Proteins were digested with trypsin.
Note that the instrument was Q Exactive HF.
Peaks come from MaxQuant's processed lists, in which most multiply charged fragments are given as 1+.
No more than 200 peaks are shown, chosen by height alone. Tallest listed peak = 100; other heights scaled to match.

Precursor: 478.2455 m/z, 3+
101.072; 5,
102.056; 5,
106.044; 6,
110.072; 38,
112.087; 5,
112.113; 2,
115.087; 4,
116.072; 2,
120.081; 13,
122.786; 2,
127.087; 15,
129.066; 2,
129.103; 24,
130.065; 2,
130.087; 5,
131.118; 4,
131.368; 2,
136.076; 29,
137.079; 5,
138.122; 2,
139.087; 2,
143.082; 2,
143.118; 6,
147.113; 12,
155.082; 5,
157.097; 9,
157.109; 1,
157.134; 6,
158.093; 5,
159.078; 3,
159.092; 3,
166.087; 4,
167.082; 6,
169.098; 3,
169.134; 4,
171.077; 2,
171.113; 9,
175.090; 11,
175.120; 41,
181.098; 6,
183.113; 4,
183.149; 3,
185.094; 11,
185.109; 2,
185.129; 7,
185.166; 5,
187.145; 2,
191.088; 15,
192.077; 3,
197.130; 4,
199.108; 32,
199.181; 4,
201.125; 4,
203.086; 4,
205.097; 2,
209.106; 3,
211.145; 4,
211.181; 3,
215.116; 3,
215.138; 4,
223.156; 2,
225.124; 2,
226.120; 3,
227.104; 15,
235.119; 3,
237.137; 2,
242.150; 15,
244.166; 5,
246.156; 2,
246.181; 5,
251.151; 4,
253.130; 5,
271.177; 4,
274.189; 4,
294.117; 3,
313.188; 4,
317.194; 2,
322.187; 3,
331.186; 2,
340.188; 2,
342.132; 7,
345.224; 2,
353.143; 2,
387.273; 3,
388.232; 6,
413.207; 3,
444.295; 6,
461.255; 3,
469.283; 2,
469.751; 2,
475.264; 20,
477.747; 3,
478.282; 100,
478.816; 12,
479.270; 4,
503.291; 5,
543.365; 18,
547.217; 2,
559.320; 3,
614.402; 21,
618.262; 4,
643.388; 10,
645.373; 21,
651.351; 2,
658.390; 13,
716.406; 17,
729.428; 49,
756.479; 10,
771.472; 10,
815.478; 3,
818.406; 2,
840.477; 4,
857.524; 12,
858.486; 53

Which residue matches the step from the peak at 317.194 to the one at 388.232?
The distance between the peaks is 71.038, which fits the residue mass of alanine (A), 71.037.

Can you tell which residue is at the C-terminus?
Arginine [R].

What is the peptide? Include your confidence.
AMAGDTAVAGLSAAAR
Estimated confidence: 99%

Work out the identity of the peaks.
* 112.087 = immonium R-NH3
* 157.109 = y1-H2O
* 158.093 = y1-NH3
* 175.090 = a2
* 175.120 = y1
* 203.086 = b2
* 246.156 = y2
* 317.194 = y3
* 388.232 = y4
* 475.264 = y5
* 547.217 = b6
* 618.262 = b7
* 645.373 = y7
* 716.406 = y8
* 815.478 = y9

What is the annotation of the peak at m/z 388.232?
You are looking at y4 at m/z 388.232, which corresponds to the last 4 residues (AAAR), charge 1+.

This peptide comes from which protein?
27 kDa antigen Cfp30B (SRIMR7_36310, A0ABY3ZE21), residues 51 to 66.